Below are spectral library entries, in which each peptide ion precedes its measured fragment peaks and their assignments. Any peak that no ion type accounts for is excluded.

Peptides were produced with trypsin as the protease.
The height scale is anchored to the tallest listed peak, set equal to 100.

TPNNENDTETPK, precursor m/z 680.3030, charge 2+
1359.607|100 [prec];1258.558|39 [y11];1241.528|11 [y11-NH3];1161.501|22 [y10];1144.471|5 [y10-NH3];1098.422|8 [b10-H2O]
1047.469|14 [y9];1030.424|4 [y9-NH3];1015.395|7 [b9];998.374|4 [b9-NH3];933.404|12 [y8];915.403|5 [y8-H2O]
869.336|3 [b8-NH3];804.362|14 [y7];785.304|7 [b7];768.275|8 [b7-NH3];690.322|10 [y6];671.801|16 [prec-NH3++]
671.309|6 [prec-H2O++];575.310|11 [y5];556.239|7 [b5];474.261|6 [y4];427.200|6 [b4];345.214|23 [y3]
296.124|5 [b3-NH3];244.163|47 [y2];229.091|4 [int(NN)];226.154|11 [y2-H2O];199.107|11 [b2];171.110|12 [a2]
147.111|5 [y1];129.104|5 [y1-H2O]
Assignment confidence: very high, 99%

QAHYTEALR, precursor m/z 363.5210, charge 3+
752.388|18 [y6];589.331|50 [y5];488.284|48 [y4];483.197|9 [b4-NH3];470.271|43 [y4-H2O];359.239|67 [y3]
342.219|5 [y3-NH3];337.165|6 [b3];320.135|65 [b3-NH3];319.153|36 [b3-H2O];301.132|6 [int(HY)];292.139|15 [b5-H2O++]
288.203|67 [y2];271.177|10 [y2-NH3];209.104|9 [int(AH)];182.093|12 [b2-H2O];175.119|95 [y1];158.092|18 [y1-NH3]
136.076|100 [imm Y];110.072|99 [imm H];102.056|14 [imm E];101.072|5 [a1];86.097|37 [imm L/I];84.045|69 [imm E-H2O]
Assignment confidence: very high, 99%

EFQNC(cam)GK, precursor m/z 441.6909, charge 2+
753.344|7 [y6];661.242|18 [b5-H2O];606.265|14 [y5];589.234|100 [y5-NH3];478.202|86 [y4];432.690|19 [prec-H2O++]
387.161|43 [b3-H2O];364.167|21 [y3];347.141|9 [y3-NH3];277.117|12 [b2];249.123|39 [a2];204.131|25 [y2]
147.112|16 [y1];120.081|17 [imm F];102.054|13 [a1];101.071|16 [imm Q]
Assignment confidence: very high, 99%